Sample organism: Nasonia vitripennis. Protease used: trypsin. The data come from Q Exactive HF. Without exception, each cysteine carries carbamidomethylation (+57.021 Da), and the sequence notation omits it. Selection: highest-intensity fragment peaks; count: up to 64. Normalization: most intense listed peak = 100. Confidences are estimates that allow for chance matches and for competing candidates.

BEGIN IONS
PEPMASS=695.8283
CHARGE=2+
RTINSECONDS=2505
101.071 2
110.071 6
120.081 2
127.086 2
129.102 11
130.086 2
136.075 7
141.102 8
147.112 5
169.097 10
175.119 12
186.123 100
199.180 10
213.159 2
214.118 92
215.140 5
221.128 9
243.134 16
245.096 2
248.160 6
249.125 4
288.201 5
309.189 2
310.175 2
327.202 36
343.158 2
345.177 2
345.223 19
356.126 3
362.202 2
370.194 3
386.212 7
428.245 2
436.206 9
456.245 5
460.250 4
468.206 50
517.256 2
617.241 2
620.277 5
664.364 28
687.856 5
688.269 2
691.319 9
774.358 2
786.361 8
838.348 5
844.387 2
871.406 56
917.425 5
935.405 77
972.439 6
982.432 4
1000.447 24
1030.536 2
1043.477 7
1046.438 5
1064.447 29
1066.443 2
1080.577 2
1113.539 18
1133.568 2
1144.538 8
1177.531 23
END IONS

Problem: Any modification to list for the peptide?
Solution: Yes. To be listed: oxidation on M6.

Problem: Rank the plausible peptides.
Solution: NVIEPM(ox)ACDGLR, confident, 99%

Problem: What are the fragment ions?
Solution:
y1	175.119
a2	186.123
int VI	213.159
b2	214.118
int IE-28	215.140
int IE	243.134
int PM(ox)	245.096
y2	288.201
b3-18	309.189
b3-17	310.175
b3	327.202
y3	345.223
y8-64^2+	436.206
b4	456.245
y4	460.250
y8^2+	468.206
y5	620.277
y6	691.319
y7-64	774.358
y7	838.348
y8-64	871.406
y8	935.405
b9-64	982.432
y9-64	1000.447
y9	1064.447
y10-64	1113.539
y10	1177.531

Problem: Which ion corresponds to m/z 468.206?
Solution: The identity of the m/z 468.206 peak is y8^2+: the last 8 residues (PMACDGLR), charge 2+.

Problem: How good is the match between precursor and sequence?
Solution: Theory gives m/z 695.8263; the error is then +2.9 ppm.

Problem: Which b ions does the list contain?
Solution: b2, b3 and b4.